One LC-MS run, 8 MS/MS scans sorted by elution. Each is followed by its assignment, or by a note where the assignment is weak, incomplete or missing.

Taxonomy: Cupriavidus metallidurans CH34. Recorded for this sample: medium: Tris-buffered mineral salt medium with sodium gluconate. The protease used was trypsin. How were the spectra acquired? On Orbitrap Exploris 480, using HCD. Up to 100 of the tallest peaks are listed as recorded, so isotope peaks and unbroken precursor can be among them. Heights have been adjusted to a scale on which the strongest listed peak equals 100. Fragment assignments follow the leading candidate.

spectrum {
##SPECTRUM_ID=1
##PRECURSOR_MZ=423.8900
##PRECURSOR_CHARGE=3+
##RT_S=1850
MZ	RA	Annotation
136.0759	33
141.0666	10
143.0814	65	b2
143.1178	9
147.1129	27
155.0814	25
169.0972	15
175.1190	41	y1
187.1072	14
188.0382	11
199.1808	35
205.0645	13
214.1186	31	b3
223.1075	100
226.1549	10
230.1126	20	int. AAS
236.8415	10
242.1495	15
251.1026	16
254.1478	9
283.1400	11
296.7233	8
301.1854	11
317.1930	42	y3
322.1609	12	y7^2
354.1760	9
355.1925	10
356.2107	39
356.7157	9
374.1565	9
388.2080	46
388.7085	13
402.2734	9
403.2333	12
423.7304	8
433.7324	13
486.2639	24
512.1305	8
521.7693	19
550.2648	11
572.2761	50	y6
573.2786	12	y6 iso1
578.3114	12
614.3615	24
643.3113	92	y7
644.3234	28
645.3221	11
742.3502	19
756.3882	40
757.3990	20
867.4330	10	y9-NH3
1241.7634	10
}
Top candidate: AAAATQLAASD[Dehydrated]AAR - possible, 45% / AAAATQLAAS[Dehydrated]DAAR - possible, 40%
Positional isomers that this scan does not fully resolve.

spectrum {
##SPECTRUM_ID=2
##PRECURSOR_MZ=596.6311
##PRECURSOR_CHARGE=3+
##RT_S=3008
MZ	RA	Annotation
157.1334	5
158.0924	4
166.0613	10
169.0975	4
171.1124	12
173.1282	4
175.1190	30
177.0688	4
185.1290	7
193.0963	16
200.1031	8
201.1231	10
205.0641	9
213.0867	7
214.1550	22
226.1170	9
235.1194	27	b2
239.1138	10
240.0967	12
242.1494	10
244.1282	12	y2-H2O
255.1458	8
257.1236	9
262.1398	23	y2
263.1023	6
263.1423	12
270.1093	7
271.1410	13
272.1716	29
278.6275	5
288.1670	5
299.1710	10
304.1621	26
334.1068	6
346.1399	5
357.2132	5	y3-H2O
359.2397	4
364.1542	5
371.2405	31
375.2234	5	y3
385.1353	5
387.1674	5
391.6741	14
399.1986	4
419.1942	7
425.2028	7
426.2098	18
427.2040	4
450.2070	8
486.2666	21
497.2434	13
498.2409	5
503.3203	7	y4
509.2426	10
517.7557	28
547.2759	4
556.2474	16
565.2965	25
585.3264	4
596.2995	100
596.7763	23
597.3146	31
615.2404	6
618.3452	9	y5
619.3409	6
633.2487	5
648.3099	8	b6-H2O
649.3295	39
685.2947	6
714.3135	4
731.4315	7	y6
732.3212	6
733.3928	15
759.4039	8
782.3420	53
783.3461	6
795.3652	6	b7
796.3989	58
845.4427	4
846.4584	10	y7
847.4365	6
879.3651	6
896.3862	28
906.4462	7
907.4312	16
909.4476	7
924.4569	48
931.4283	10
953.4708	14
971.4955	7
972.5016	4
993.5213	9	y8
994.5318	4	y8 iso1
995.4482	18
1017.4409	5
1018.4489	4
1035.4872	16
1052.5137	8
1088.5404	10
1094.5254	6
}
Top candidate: PHTTQTEFDIDKIDK - probable, 90%

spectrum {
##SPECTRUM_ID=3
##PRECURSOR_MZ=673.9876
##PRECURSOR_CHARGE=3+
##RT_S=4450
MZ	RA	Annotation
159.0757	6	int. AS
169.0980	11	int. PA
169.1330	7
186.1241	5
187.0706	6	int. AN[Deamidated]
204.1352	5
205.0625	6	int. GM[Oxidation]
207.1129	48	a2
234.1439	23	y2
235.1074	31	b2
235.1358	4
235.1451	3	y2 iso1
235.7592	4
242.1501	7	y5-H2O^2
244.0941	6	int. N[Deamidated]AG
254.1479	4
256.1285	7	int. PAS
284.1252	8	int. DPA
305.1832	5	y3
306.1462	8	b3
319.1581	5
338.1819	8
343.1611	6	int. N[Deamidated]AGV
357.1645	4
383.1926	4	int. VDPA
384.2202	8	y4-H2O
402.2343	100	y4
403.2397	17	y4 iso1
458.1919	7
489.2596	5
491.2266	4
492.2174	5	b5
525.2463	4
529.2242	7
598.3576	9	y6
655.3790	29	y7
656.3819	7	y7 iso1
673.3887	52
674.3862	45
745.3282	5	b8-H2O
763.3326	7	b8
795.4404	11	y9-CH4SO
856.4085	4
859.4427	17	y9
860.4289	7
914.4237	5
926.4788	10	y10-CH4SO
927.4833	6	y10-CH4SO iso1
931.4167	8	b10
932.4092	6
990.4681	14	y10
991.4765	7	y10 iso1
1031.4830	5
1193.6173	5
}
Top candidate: AYAN[Deamidated]AGVDPAVMGM[Oxidation]GPVPASK - likely, 75%

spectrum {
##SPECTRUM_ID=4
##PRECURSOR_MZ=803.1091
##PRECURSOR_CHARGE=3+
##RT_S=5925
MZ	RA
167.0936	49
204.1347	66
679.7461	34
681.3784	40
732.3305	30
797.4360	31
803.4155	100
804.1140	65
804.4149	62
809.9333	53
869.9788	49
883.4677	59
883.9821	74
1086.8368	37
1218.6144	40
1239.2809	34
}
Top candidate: no confident match

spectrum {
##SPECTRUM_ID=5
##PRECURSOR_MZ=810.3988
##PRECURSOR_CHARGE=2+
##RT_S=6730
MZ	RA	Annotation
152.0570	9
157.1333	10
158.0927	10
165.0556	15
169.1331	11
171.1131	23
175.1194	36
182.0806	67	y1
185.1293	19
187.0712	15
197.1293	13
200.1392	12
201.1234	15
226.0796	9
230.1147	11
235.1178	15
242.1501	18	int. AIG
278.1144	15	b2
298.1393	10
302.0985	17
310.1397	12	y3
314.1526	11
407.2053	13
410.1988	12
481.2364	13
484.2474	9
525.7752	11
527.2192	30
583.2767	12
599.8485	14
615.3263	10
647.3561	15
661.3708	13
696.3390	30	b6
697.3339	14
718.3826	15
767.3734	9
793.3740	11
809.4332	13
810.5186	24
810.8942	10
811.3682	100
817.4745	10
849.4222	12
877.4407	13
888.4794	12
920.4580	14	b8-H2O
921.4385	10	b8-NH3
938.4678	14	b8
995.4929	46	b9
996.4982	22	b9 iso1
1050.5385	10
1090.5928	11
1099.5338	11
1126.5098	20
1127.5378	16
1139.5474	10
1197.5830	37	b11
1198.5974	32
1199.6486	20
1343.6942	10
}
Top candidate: YNPHALIEGMAIGAY - confident, 99%

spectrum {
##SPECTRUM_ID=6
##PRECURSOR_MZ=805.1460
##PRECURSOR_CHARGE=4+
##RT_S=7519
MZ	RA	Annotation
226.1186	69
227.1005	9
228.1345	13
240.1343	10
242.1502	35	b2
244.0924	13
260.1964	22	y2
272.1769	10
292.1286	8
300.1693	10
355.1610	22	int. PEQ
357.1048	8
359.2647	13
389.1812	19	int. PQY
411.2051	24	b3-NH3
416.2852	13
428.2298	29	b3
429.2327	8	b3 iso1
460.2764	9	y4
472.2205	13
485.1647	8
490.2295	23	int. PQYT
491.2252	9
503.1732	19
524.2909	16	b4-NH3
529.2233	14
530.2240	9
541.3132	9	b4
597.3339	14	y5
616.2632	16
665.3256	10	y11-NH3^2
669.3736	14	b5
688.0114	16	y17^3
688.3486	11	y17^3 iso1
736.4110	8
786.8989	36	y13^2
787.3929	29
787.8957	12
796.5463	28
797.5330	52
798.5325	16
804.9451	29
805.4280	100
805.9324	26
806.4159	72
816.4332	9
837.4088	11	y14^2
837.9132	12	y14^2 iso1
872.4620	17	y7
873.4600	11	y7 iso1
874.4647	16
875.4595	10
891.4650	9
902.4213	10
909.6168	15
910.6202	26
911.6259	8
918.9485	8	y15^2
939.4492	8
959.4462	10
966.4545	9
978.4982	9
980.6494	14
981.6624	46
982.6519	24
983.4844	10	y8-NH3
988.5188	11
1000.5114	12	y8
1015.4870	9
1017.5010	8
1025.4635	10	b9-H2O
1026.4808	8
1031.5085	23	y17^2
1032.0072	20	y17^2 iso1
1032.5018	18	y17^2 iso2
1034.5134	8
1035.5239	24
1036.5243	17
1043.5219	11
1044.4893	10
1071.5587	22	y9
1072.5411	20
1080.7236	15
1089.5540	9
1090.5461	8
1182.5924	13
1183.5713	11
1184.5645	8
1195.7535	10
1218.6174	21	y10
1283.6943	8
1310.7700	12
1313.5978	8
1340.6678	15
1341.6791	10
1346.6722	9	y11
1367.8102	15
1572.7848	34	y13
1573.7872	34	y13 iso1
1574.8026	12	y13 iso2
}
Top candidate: QIWLQN[Deamidated]GSDIPQYTPEQFAQFQHAEIK - probable, 90%

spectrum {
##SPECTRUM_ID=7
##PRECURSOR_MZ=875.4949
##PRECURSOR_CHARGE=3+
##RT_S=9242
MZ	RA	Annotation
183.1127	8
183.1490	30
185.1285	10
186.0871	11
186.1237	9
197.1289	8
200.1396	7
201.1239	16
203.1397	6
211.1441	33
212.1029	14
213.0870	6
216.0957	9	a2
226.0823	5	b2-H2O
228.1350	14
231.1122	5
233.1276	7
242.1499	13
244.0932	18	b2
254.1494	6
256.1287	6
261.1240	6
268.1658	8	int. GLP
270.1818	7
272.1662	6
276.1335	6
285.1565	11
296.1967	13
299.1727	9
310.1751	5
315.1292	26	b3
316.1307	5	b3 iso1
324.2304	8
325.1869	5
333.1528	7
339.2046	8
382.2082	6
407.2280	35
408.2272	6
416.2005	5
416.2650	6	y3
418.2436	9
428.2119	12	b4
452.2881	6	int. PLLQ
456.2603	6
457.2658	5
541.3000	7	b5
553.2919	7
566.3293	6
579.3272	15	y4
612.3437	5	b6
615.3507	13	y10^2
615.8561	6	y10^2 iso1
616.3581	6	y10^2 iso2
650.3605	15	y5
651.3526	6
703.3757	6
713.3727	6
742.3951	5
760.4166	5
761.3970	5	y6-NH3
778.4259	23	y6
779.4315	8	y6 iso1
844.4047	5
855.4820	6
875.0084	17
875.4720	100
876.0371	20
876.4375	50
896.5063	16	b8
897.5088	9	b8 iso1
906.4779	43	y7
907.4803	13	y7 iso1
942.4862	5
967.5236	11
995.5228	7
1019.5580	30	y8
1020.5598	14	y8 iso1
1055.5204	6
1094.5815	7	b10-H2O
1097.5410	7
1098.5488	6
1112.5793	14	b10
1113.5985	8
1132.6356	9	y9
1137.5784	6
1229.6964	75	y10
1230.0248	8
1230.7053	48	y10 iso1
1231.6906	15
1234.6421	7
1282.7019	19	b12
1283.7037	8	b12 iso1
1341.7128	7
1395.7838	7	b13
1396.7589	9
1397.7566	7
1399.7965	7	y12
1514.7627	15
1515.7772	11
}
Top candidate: NEALIAK[Carbamidomethyl]VSEIGLPLLQQAYQLR - likely, 70%

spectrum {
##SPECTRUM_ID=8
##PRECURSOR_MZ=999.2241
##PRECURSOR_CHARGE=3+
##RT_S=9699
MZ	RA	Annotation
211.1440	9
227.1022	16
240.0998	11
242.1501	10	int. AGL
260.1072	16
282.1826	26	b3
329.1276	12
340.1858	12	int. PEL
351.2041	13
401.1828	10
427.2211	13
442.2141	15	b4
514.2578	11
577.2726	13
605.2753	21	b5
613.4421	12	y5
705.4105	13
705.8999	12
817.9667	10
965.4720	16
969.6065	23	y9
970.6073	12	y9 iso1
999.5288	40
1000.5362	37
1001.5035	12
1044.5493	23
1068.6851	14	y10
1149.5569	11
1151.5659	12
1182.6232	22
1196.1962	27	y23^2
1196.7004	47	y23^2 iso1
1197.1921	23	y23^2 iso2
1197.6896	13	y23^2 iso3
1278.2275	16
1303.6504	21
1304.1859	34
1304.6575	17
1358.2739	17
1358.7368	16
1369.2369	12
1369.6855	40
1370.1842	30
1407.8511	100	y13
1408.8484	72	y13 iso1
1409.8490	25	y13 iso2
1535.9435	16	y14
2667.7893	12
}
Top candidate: PAIC[Carbamidomethyl]YPELTGASSLKPELVAGLDILIVR - probable, 90%